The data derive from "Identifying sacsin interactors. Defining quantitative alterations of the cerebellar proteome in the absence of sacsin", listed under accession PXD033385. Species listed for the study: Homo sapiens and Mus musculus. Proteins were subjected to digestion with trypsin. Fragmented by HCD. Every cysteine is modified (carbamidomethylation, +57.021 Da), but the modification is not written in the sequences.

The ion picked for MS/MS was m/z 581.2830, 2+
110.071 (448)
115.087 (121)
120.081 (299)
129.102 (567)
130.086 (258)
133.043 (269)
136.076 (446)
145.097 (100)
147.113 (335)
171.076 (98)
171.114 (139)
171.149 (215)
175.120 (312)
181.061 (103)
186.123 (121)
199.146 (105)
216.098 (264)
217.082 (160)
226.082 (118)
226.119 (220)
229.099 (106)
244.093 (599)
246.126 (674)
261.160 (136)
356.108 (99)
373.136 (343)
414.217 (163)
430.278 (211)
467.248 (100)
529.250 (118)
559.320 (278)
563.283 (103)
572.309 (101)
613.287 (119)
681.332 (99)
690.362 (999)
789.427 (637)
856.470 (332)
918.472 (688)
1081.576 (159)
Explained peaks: 175.12 y1 +R, 430.28 y4 +AAL, 559.32 y5 +E, 690.36 y6 +M, 789.43 y7 +V, 918.47 y8 +E, 244.09 b2 +NE, 373.14 b3 +E, 226.08 b2-H2O, 356.11 b3-NH3, 216.10 a2
Best hit: NEEVMEAALR
Confidence in the match: 0.99
Elemental formula: C47H80N14O18S
Monoisotopic mass: 1160.5496 Da
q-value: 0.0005
Residues the ladder does not order: N1-E2, A7-L9